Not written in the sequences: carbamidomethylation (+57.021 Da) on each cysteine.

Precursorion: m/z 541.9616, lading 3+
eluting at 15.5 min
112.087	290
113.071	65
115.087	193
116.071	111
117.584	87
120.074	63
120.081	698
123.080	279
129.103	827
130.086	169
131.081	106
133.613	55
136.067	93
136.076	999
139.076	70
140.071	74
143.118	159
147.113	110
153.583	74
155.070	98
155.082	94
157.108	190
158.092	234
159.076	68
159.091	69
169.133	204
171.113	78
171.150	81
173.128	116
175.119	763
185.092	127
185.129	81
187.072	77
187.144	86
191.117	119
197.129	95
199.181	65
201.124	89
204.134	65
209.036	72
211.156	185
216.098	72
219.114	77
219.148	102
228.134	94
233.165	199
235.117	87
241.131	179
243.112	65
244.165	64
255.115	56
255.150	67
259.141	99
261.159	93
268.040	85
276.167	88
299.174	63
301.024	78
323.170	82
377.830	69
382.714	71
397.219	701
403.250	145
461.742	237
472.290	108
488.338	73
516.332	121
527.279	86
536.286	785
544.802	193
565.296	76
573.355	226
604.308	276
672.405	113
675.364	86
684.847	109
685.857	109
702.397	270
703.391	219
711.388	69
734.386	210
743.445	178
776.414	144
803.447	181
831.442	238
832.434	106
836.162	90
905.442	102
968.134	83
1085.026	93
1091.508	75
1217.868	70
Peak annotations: 175.119 = y1; 276.167 = y2; 536.286 = y4; 397.219 = y6++; 461.742 = y7++; 684.847 = y11++; 734.386 = y12++; 403.250 = b3; 516.332 = b4; 573.355 = b5; 702.397 = b6; 831.442 = b7; 544.802 = b9++; 157.108 = y1-H2O; 158.092 = y1-NH3; 259.141 = y2-NH3; 675.364 = y5-NH3; 776.414 = y6-NH3; 905.442 = y7-NH3; 1091.508 = y9-NH3; 488.338 = a4; 803.447 = a7; 143.118 = internal LG-CO; 159.076 = internal GE-CO; 171.113 = internal LG; 187.072 = internal GE; 233.165 = internal FL-CO; 261.159 = internal FL; 112.087 = imm(R-NH3); 120.081 = imm(F); 136.076 = imm(Y)
Top hit: RVFLGEETRPYTR
ID confidence: high
Close rivals: none in contention
Mods: none | Formula: C72H114N22O21 | Calculated mass: 1622.8529 Da | Backbone bonds with an ion: 10 of 12 | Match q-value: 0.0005 | Protein's organism: Nitrospira moscoviensis | Order taken from the database: T8-R9, P10-Y11

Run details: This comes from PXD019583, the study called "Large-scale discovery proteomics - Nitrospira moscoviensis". Source species: Nitrospira moscoviensis. Sample conditions: strain: M-1; genome: NZ_CP011801.1; material: cells; medium: NOB mineral salts medium with nitrite; setting: membrane bioreactor, steady state; extract: membrane protein fraction (DDM solubilised). For digestion, trypsin was used. Recorded on Q Exactive.